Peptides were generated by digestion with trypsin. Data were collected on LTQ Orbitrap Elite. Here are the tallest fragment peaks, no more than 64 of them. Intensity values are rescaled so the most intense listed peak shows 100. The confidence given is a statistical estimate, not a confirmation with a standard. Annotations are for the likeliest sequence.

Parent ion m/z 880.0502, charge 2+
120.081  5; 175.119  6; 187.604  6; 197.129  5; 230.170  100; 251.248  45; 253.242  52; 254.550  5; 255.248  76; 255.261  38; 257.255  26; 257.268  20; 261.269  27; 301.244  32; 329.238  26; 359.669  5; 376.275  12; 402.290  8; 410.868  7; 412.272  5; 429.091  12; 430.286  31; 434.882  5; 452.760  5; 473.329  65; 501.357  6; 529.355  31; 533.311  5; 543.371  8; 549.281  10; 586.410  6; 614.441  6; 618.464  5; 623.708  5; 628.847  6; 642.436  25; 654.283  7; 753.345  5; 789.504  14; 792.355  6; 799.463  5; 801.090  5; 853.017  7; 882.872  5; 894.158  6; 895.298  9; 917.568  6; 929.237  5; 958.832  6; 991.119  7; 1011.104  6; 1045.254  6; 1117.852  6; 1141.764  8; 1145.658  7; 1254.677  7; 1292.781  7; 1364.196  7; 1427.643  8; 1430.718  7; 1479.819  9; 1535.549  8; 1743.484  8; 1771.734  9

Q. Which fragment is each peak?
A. 376.275: y1, 473.329: y2, 586.410: y3, 329.238: b1, 430.286: b2, 529.355: b3, 642.436: b4, 789.504: b5, 917.568: b7, 412.272: b2-H2O, 301.244: a1, 402.290: a2, 501.357: a3, 614.441: a4, 120.081: Imm-F, 230.170: tag ion

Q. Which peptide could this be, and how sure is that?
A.
* [+229.1629]-VTVLFAGQQIPK[+229.1629]	0.99

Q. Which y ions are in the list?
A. y1, y2 and y3.

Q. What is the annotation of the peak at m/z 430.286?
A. The annotation at m/z 430.286 is b2, which stands for the first 2 residues (VT), charge 1+.

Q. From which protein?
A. Filamin-B-like (A0A3Q2DPS8), residues 328 to 339.